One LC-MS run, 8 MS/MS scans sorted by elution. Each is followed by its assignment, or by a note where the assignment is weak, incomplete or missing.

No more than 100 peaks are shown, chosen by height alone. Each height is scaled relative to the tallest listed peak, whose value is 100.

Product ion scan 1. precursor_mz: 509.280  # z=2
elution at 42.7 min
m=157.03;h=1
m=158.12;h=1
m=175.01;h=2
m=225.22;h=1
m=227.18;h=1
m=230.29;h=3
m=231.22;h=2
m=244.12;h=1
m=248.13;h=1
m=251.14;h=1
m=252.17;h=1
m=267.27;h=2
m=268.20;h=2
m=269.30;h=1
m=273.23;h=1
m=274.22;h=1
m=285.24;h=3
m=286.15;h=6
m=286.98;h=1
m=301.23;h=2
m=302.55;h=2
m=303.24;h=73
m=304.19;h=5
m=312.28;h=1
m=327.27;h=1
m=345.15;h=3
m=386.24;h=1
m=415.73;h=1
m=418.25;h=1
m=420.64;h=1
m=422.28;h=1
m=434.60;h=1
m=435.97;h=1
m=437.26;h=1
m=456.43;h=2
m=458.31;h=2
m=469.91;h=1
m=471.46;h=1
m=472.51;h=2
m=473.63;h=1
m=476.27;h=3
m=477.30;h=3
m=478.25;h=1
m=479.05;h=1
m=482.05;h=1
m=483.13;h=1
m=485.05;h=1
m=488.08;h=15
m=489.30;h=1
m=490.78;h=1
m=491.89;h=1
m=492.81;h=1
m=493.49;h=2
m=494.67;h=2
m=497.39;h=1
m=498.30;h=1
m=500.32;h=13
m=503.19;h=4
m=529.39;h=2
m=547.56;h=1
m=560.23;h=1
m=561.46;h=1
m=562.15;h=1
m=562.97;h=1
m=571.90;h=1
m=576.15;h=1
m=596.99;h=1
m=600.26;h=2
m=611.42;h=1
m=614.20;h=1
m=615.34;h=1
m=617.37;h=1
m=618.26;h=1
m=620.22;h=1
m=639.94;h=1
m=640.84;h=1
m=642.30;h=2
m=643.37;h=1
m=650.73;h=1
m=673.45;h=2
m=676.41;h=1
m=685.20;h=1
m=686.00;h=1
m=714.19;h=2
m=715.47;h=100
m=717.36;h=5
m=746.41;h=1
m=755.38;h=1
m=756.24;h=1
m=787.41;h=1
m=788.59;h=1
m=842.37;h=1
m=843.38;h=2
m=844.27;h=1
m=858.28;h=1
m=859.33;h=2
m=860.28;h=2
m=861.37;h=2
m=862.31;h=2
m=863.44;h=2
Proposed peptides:
  [+229.1629]-DLAADQR - highly likely
Molecular formula: C39[13C]4H73N12[15N]O15; Calculated mass: 1016.5454 Da; Precursor neutral mass: 1016.545 Da
Explained peaks:
  175.01 y1
  303.24 y2
  673.45 y6
  345.15 b1
  458.31 b2
  600.26 b4
  715.47 b5
  285.24 y2-H2O
  286.15 y2-NH3
  500.32 precursor-H2O(2+)

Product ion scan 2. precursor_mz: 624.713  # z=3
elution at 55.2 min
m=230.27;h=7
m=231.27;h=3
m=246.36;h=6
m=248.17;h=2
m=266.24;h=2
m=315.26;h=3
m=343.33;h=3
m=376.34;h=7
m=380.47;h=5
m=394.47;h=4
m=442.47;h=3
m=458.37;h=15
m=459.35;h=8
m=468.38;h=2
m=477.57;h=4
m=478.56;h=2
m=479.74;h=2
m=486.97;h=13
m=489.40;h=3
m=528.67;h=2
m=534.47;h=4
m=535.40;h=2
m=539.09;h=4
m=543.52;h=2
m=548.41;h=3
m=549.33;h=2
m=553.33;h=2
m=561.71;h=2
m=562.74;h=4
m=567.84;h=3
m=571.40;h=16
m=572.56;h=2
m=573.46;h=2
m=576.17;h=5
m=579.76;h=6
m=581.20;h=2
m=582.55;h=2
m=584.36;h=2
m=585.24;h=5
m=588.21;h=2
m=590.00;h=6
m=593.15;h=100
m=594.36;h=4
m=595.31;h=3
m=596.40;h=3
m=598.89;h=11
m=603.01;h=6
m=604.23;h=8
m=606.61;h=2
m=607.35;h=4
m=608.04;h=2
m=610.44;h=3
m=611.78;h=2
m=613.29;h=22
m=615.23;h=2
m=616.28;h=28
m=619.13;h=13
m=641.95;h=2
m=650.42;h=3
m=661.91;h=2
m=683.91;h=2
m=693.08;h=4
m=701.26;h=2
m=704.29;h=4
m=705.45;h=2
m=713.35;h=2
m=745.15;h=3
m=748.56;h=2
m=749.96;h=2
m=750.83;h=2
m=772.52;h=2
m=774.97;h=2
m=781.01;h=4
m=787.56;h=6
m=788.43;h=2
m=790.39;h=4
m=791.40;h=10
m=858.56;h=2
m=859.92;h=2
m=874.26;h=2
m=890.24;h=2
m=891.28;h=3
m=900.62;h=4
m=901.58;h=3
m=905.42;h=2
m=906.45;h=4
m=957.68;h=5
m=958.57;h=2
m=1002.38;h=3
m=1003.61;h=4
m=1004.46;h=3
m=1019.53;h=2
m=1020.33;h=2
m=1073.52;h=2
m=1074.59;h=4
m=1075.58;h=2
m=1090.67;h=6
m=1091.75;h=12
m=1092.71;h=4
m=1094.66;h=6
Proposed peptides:
  [+229.1629]-IVHAHQGPVNTIK[+229.1629] - almost certain
Molecular formula: C79[13C]8H144N22[15N]2O21; Calculated mass: 1871.1147 Da; Precursor neutral mass: 1871.117 Da
Explained peaks:
  376.34 y1
  489.40 y2
  900.62 y6
  957.68 y7
  543.52 y8(2+)
  343.33 b1
  650.42 b4
  787.56 b5
  458.37 b6(2+)
  486.97 b7(2+)
  641.95 b10(2+)
  619.13 precursor-H2O(3+)
  788.43 b5+i
  958.57 y7+i

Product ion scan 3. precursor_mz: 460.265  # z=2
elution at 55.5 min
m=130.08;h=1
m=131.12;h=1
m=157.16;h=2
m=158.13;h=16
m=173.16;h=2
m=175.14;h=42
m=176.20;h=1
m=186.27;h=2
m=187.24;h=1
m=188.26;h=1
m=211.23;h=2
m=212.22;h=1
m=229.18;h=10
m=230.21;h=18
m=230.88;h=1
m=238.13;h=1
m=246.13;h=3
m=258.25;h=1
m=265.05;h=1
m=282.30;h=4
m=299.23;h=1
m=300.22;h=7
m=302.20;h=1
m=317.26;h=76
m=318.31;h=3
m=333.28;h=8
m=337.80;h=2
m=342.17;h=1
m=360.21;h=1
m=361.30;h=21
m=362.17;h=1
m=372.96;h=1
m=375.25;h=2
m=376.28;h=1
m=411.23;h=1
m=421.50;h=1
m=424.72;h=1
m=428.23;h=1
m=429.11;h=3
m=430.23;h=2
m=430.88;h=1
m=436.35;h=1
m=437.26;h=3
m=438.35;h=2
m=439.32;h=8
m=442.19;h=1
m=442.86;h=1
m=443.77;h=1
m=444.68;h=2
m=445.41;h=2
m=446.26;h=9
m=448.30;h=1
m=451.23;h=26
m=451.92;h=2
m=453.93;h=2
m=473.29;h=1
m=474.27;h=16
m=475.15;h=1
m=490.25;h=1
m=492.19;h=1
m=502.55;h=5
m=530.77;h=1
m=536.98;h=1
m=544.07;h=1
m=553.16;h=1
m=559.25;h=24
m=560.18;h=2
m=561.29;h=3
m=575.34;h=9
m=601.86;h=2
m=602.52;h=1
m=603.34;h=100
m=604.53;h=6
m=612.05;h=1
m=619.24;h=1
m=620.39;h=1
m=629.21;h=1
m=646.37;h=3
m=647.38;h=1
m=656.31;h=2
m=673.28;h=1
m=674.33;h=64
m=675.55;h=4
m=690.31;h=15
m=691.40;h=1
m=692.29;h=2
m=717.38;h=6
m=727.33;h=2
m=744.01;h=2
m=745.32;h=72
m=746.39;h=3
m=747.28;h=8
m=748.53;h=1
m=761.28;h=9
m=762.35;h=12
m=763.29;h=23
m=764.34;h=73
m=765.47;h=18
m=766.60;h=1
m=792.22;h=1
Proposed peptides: unidentified
Precursor neutral mass: 918.515 Da

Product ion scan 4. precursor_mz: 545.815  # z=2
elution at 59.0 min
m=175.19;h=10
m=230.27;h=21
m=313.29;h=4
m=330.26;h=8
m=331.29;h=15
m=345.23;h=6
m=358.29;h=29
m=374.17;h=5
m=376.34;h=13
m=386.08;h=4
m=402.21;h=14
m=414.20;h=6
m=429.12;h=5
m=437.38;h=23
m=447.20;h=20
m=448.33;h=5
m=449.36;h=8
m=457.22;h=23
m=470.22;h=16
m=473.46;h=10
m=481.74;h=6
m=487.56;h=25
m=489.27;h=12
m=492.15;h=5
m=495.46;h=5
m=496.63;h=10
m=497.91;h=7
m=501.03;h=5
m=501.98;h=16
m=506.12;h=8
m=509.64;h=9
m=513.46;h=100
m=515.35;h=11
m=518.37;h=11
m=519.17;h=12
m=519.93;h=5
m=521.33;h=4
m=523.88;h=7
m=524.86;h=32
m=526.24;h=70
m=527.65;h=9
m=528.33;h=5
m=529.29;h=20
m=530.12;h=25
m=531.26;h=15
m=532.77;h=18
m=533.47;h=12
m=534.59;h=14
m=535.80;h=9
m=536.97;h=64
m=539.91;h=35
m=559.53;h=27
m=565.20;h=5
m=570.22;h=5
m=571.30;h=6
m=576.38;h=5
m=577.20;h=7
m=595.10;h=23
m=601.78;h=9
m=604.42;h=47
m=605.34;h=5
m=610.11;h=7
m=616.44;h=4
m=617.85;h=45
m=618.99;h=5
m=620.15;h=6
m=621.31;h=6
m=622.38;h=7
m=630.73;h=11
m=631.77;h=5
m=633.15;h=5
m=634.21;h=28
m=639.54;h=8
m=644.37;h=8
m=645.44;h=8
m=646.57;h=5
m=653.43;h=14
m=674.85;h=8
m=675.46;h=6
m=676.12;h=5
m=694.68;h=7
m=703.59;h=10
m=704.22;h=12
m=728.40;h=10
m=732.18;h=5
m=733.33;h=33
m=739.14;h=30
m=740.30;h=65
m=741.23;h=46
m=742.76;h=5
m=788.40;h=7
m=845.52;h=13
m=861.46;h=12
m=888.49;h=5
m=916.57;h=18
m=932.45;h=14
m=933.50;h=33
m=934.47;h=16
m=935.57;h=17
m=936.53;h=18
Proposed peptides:
  [+229.1629]-QVFPSGAR - more likely than not
Precursor neutral mass: 1089.615 Da
Explained peaks:
  175.19 y1
  634.21 y6
  733.33 y7
  358.29 b1
  457.22 b2
  604.42 b3
  788.40 b5
  845.52 b6
  916.57 b7
  470.22 y5-NH3
  616.44 y6-H2O
  330.26 a1
  576.38 a3
  536.97 precursor-H2O(2+)
  605.34 b3+i

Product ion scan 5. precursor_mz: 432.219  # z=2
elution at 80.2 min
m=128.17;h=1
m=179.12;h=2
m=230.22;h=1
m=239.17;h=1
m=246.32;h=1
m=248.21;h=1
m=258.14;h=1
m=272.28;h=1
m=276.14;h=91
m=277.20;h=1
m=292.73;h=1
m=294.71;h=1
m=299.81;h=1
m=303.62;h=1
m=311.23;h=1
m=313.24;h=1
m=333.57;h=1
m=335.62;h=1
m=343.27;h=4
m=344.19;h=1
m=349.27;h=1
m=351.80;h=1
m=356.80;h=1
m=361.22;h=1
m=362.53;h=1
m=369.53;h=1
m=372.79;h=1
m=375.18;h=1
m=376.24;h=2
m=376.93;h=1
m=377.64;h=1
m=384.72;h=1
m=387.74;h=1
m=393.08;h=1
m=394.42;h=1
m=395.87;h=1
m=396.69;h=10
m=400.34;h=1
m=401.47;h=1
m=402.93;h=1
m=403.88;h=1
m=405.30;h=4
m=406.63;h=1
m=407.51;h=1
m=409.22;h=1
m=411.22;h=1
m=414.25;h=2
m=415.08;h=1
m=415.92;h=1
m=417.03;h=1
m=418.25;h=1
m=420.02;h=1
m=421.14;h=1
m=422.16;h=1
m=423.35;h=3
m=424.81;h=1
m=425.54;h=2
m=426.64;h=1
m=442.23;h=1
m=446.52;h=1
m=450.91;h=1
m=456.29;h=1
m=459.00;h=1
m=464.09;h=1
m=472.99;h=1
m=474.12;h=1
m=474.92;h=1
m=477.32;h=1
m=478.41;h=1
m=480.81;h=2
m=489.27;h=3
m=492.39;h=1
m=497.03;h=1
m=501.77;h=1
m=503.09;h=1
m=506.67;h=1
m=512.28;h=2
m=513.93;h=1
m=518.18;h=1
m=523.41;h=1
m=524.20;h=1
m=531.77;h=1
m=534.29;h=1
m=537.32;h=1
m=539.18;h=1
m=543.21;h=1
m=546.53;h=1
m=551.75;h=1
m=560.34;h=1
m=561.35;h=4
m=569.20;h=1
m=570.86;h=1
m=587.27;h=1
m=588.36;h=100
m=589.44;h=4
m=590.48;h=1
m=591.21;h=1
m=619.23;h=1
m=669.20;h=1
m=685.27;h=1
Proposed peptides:
  [+42.0106]-M[+15.9949]SVLEAR - less likely
Precursor neutral mass: 862.423 Da
Explained peaks:
  376.24 b3
  489.27 b4
  423.35 precursor-H2O(2+)

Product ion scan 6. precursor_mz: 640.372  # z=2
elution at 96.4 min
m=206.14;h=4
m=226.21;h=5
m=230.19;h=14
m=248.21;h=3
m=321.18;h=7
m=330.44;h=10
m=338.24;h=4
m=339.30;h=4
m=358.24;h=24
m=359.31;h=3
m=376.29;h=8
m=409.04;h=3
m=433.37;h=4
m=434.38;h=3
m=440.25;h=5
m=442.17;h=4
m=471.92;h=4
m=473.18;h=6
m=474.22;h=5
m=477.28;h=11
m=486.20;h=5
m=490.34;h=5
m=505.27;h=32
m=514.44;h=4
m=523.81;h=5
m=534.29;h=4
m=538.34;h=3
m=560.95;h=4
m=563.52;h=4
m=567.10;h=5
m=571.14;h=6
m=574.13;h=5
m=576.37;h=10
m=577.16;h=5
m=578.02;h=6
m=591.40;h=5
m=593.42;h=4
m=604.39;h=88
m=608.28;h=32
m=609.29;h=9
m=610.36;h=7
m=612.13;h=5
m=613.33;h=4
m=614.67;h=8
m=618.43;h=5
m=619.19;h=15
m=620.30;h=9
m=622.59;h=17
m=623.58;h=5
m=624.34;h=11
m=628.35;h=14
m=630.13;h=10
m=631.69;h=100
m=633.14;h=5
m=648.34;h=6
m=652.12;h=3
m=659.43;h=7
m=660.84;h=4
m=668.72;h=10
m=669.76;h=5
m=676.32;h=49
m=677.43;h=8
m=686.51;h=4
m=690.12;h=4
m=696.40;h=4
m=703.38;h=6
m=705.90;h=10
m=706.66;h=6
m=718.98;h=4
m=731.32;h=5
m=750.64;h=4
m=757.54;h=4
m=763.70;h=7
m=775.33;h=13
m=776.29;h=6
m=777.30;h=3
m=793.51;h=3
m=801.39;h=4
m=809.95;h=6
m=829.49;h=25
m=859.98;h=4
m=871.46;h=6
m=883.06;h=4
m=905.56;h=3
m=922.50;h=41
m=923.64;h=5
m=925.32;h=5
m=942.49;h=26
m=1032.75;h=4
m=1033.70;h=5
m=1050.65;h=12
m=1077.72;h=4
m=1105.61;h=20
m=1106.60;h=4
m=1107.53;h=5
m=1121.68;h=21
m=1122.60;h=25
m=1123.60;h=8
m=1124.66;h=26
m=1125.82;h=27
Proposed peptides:
  [+229.1629]-QFVPQLYR - highly likely
Molecular formula: C58[13C]4H95N14[15N]O14; Calculated mass: 1278.7287 Da; Precursor neutral mass: 1278.729 Da
Explained peaks:
  338.24 y2
  676.32 y5
  775.33 y6
  922.50 y7
  358.24 b1
  505.27 b2
  604.39 b3
  829.49 b5
  942.49 b6
  1105.61 b7
  321.18 y2-NH3
  477.28 a2
  576.37 a3
  631.69 precursor-H2O(2+)
  359.31 b1+i
  677.43 y5+i
  776.29 y6+i
  923.64 y7+i
  1106.60 b7+i

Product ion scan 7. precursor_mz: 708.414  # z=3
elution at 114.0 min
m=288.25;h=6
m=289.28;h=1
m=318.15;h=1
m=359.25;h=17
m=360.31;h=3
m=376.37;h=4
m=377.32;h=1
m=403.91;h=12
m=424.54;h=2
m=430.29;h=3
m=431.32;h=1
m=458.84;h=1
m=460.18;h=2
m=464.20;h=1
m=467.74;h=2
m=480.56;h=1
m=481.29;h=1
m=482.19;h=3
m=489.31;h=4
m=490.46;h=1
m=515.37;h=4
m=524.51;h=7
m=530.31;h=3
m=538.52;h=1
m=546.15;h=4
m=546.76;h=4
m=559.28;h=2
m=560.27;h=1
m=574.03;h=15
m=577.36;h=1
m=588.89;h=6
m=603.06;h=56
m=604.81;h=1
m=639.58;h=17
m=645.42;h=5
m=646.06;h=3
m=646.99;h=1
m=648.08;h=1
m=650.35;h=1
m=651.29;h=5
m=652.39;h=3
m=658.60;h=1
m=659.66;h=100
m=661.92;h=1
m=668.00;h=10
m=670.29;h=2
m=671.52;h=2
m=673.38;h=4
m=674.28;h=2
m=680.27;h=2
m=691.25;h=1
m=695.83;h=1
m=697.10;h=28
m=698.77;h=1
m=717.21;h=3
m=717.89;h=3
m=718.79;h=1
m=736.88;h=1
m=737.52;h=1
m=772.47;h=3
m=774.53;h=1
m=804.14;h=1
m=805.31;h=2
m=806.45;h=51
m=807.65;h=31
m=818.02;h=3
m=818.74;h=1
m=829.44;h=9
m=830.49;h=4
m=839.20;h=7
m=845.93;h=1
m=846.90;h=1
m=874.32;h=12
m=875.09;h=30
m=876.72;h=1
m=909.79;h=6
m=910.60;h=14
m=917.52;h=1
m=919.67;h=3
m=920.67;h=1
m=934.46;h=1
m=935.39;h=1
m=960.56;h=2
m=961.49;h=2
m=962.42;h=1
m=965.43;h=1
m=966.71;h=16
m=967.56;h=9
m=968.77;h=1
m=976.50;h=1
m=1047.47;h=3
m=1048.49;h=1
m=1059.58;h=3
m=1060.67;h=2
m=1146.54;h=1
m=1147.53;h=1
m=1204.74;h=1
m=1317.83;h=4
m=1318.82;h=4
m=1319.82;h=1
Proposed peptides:
  [+229.1629]-NLGHPVDELIPGYIK[+229.1629] - highly likely
Molecular formula: C93[13C]8H161N21[15N]2O26; Calculated mass: 2122.2192 Da; Precursor neutral mass: 2122.220 Da
Explained peaks:
  376.37 y1
  489.31 y2
  806.45 y5
  403.91 y5(2+)
  919.67 y6
  651.29 b4
  546.15 b8(2+)
  603.06 b9(2+)
  1317.83 b10
  659.66 b10(2+)
  818.02 b13(2+)
  874.32 b14(2+)
  359.25 y1-NH3
  829.44 b6-H2O
  360.31 y1-NH3+i
  377.32 y1+i
  490.46 y2+i
  920.67 y6+i

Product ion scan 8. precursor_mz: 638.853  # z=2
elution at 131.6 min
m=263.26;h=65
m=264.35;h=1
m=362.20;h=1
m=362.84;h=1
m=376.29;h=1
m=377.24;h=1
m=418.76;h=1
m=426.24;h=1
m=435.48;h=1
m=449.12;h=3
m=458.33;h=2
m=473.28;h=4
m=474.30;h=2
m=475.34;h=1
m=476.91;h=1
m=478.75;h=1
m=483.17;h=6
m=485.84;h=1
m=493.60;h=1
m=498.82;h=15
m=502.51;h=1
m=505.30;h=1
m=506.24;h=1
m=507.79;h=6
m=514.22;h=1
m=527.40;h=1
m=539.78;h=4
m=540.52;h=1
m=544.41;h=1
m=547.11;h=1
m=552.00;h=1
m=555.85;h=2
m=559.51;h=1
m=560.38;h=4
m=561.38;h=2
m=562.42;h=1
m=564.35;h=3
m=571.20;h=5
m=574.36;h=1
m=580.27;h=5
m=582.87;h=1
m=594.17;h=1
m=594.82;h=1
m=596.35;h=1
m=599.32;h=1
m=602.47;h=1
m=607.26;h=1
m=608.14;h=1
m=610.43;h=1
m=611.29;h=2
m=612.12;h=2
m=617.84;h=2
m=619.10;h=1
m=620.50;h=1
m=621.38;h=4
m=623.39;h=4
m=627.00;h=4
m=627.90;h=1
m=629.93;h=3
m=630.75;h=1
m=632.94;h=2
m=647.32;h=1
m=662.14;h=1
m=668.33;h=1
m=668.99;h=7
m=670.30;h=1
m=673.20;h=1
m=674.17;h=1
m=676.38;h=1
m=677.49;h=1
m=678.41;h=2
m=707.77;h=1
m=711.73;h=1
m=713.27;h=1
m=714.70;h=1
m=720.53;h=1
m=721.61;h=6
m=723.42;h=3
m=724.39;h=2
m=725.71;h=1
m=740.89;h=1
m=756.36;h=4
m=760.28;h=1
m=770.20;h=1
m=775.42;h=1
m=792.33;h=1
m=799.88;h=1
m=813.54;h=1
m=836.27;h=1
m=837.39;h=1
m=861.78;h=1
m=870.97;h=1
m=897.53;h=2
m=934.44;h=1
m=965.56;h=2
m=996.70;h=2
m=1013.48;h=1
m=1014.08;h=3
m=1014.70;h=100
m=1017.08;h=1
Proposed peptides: no peptide assigned
Precursor neutral mass: 1275.691 Da

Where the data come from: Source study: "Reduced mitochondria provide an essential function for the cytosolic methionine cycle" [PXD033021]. Species sampled: Paratrimastix pyriformis. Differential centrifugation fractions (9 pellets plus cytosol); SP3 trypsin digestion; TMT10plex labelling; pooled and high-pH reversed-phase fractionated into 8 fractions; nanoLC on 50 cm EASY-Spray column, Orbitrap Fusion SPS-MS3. Recorded for this sample: material: cells; tmt channels: differential centrifugation subcellular fractions (LOPIT). Peptides were generated by digestion with trypsin. MS2 spectra: CID, acquired on Orbitrap Fusion. The fragment scans are low resolution (about ±0.5 m/z).